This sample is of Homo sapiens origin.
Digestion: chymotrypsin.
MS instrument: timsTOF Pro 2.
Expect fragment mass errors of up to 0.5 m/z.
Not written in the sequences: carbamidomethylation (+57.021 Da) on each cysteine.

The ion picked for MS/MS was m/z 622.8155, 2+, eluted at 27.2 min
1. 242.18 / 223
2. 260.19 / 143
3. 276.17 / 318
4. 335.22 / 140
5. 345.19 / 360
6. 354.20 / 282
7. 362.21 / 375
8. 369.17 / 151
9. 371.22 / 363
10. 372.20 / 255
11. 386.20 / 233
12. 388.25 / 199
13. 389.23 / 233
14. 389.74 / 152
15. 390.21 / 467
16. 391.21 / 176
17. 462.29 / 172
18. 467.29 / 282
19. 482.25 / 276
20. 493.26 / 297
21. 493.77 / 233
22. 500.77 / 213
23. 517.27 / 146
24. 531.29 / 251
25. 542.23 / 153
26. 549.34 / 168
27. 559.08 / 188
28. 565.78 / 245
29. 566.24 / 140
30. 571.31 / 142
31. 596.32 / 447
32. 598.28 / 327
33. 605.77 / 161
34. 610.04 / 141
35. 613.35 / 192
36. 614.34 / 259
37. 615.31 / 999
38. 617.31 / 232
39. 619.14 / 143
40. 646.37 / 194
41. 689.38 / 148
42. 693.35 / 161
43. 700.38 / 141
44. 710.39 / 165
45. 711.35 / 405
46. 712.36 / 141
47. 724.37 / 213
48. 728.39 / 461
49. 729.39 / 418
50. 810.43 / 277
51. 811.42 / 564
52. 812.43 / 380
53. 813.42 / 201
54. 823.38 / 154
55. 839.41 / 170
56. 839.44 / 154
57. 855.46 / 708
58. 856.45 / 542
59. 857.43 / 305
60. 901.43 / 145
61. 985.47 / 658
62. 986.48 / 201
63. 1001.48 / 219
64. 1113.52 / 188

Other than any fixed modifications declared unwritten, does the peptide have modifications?
No, nothing to report.

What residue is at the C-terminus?
It is leucine or isoleucine (L/I).

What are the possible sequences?
  FAGNPQLQEQL	very strong

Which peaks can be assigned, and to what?
260.19,y2
389.23,y3
517.27,y4
855.46,y7
276.17,b3
390.21,b4
615.31,b6
728.39,b7
985.47,b9
1113.52,b10
242.18,y2-H2O
613.35,y5-NH3
598.28,b6-NH3
710.39,b7-H2O
711.35,b7-NH3
839.41,b8-NH3
362.21,a4
700.38,a7
391.21,b4 isotope
712.36,b7-NH3 isotope
986.48,b9 isotope

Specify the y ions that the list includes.
y2, y3, y4 and y7.

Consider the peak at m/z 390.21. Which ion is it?
For m/z 390.21, the assignment is b4: the first 4 residues (FAGN), charge 1+.

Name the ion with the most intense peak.
The identity of the m/z 615.31 peak is b6: the first 6 residues (FAGNPQ), charge 1+.